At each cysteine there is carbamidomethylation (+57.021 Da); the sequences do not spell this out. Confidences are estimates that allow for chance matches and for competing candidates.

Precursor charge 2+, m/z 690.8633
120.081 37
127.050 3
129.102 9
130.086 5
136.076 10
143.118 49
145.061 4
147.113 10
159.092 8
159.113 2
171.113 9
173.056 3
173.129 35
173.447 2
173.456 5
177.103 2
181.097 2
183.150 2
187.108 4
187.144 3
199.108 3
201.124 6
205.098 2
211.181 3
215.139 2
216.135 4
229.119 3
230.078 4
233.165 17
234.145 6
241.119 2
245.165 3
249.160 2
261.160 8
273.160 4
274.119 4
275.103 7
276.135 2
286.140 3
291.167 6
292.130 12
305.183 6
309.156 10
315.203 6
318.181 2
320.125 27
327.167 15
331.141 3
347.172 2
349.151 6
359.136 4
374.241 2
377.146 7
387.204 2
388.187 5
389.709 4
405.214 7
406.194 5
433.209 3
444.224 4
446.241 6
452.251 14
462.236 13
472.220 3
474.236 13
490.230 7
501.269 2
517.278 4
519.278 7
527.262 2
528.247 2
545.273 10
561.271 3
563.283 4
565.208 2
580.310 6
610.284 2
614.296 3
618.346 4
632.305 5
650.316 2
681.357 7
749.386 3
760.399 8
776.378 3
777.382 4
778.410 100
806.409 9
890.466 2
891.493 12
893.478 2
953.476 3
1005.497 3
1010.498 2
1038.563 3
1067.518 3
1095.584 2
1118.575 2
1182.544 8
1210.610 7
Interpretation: GIDGFIPTQFASK (99%)
Mods: none | Monoisotopic mass: 1379.7085 Da | Precursor error: +2.6 ppm | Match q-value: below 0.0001 | Source protein: 4-hydroxy-3-methylbut-2-enyl diphosphate reductase (ispH, Q8RI52)
Identified fragments: 120.08 (Imm-F), 129.10 (y1-H2O), 130.09 (y1-NH3), 143.12 (a2), 145.06 (internal DG-CO), 147.11 (y1), 171.11 (b2), 173.06 (internal DG), 177.10 (internal GF-CO), 181.10 (internal PT-H2O), 199.11 (internal PT), 201.12 (internal ID-CO), 205.10 (internal GF), 216.14 (y2-H2O), 229.12 (internal ID), 233.17 (internal FI-CO), 234.15 (y2), 261.16 (internal FI), 276.14 (internal QF), 286.14 (b3), 305.18 (y3), 309.16 (internal PTQ-H2O), 318.18 (internal GFI), 320.13 (internal DGF), 327.17 (internal PTQ), 347.17 (internal QFA), 389.71 (y7^2), 433.21 (internal IDGF), 452.25 (y4), 462.24 (a5), 472.22 (b5-H2O), 474.24 (internal PTQF), 490.23 (b5), 545.27 (internal PTQFA), 563.28 (y5-NH3), 580.31 (y5), 632.31 (internal PTQFAS), 681.36 (y6), 760.40 (y7-H2O), 778.41 (y7), 891.49 (y8), 1038.56 (y9), 1095.58 (y10), 1210.61 (y11)

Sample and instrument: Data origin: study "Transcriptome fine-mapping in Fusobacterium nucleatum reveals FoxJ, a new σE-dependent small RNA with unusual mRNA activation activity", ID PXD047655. The biological source of the sample is Fusobacterium nucleatum subsp. nucleatum ATCC 23726. Sample conditions: strain: ATCC 23726; material: cells; genome: NZ_CP028109.1. Peptides were produced with trypsin as the protease. Data were collected with HCD fragmentation on Orbitrap Fusion.